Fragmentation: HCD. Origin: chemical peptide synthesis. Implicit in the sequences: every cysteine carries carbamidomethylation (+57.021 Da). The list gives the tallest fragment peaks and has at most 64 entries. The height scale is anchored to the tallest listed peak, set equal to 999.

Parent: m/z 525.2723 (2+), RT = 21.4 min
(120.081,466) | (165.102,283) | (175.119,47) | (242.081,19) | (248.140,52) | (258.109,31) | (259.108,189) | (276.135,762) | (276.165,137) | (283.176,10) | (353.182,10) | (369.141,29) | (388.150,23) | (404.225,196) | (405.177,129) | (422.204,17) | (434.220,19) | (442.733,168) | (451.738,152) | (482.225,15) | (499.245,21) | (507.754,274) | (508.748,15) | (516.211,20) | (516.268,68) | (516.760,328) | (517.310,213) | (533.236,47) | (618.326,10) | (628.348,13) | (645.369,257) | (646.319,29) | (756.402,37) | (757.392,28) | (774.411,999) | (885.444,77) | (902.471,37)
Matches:
- FQEQLQTR	99%
Precursor error: -0.1 ppm; Matched intensity: 86%; Backbone bonds with an ion: 7 of 7; Measured neutral mass: 1048.530 Da
What each peak is: 120.081 Imm-F | 175.119 y1+ | 248.140 a2+ | 258.109 internal QE | 259.108 b2-NH3+ | 276.135 b2+ | 276.165 y2+ | 388.150 b3-NH3+ | 404.225 y3+ | 405.177 b3+ | 442.733 y7-H2O++ | 451.738 y7++ | 516.211 b4-NH3+ | 516.268 prec-H2O++ | 516.760 prec-NH3++ | 517.310 y4+ | 533.236 b4+ | 618.326 a5+ | 645.369 y5+ | 646.319 b5+ | 756.402 y6-H2O+ | 757.392 y6-NH3+ | 774.411 y6+ | 885.444 y7-NH3+ | 902.471 y7+